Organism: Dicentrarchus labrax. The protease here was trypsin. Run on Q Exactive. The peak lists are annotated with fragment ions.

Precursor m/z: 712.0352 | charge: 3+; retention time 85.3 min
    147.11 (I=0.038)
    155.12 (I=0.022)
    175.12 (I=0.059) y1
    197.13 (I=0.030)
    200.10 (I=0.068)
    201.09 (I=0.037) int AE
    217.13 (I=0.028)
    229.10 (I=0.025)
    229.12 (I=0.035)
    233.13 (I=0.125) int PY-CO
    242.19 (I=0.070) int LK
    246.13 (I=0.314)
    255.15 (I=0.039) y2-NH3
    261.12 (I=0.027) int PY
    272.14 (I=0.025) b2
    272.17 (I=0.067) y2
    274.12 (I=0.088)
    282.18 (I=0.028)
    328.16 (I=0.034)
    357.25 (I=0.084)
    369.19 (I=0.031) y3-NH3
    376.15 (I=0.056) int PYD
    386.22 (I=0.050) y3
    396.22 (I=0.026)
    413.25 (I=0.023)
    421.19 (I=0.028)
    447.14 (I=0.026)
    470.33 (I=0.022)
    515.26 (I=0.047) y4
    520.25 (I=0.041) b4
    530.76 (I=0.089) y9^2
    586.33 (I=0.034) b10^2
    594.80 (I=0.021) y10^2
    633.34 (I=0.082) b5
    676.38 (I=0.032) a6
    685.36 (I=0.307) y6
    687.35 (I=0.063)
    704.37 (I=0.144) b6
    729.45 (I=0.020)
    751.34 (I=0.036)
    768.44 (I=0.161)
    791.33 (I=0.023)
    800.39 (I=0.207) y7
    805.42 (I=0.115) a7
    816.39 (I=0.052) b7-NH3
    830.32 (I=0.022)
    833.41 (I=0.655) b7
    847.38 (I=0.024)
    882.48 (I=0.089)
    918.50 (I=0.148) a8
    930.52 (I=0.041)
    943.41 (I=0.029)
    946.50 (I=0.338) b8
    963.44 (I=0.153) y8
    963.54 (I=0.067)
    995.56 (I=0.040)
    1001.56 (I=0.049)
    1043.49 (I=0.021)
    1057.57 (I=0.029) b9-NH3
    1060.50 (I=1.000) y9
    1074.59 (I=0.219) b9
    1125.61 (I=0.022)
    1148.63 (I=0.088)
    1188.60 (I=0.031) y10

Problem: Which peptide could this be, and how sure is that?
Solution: RDFTLAELKPYDGLENPR 0.99